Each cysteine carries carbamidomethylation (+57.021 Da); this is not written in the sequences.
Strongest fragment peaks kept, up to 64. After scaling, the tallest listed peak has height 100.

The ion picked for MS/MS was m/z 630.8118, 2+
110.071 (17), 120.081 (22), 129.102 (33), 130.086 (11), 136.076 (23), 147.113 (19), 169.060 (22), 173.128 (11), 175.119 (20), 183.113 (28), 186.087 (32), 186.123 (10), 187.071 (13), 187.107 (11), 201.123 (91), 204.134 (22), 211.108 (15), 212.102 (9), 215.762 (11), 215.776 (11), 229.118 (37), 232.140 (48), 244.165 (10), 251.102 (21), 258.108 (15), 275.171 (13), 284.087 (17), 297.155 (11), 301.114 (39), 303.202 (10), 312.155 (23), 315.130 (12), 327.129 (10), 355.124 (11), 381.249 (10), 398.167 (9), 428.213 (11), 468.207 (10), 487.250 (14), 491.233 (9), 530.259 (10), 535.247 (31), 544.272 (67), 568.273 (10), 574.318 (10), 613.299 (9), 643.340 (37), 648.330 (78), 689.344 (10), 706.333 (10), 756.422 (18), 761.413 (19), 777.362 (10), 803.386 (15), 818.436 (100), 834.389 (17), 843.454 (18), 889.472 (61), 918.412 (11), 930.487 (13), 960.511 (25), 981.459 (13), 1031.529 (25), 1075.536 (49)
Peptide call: unassigned

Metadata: Digestion enzyme: trypsin.